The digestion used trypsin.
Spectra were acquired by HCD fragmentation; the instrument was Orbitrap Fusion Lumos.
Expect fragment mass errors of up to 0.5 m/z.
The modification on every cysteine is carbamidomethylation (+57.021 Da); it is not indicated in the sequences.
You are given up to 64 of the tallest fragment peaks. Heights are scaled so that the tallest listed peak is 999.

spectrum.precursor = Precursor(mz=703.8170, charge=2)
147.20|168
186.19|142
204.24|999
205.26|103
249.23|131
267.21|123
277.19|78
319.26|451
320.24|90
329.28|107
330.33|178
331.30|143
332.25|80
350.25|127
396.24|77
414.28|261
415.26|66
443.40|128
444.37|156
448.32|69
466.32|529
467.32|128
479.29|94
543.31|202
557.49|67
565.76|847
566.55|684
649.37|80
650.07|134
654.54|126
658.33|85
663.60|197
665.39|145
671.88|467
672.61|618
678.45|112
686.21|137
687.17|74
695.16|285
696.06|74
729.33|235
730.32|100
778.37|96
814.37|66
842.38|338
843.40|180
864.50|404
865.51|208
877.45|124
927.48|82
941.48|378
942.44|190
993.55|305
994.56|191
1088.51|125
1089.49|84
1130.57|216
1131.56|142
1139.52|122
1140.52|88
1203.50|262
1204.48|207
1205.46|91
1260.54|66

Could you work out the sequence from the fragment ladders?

In neutral form, the 2+ precursor at m/z 703.8170 has a mass of 1405.619 Da.

y series, C-terminal end first, starting from the mass of water plus a proton (19.018):
y1 147.20: +128.18 = K/Q
y2 204.24: +57.04 = G
y3 319.26: +115.02 = D
y4 466.32: +147.06 = F
y6 678.45: +212.13 = maybe D + P, or L/I + V; order not shown
y(n) 864.50: +186.05 = maybe W, or A + D, or E + G, or S + V; order not shown
y(n) 993.55: +129.05 = E
y(n) 1130.57: +137.02 = H
Between the last y ion and the whole peptide (MH+): 276.06 = maybe E + F, or E + M(+15.99), or L/I + Y; order not shown

The b series is read from the N-terminus and starts from a proton (1.007):
b2 277.19: +276.18 = maybe E + F, or E + M(+15.99), or L/I + Y; order not shown
b3 414.28: +137.09 = H
b4 543.31: +129.03 = E
b(n) 729.33: +186.02 = maybe W, or A + D, or E + G, or S + V; order not shown
b(n) 842.38: +113.05 = L/I
b(n) 941.48: +99.10 = V
b(n) 1088.51: +147.03 = F
b(n) 1203.50: +114.99 = D
b(n) 1260.54: +57.04 = G
Gap between the last b ion and the whole peptide (MH+, less water): 128.08 = K/Q

Combined: [gap 276.18]HE[gap 186.02]LVFDG(K/Q). These steps give only the mass of each gap. I and L are not distinguished.

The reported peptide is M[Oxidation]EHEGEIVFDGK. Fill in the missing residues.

Gap 276.18 -> M[Oxidation]E (276.078)
Gap 186.02 -> GE (186.064)
Its calculated mass is 1405.618 Da, and the precursor gives 1405.619.

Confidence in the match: 0.99
Annotated peaks: 147.20 is y1 | 186.19 is y2-H2O | 204.24 is y2 | 249.23 is a2 | 277.19 is b2 | 319.26 is y3 | 396.24 is b3-H2O | 414.28 is b3 | 415.26 is b3 M+1 | 448.32 is y4-H2O | 466.32 is y4 | 467.32 is y4 M+1 | 543.31 is b4 | 565.76 is y10++ | 678.45 is y6 | 695.16 is parent-H2O++ | 729.33 is b6 | 730.32 is b6 M+1 | 814.37 is a7 | 842.38 is b7 | 843.40 is b7 M+1 | 864.50 is y8 | 865.51 is y8 M+1 | 941.48 is b8 | 942.44 is b8 M+1 | 993.55 is y9 | 994.56 is y9 M+1 | 1088.51 is b9 | 1089.49 is b9 M+1 | 1130.57 is y10 | 1131.56 is y10 M+1 | 1203.50 is b10 | 1204.48 is b10 M+1 | 1260.54 is b11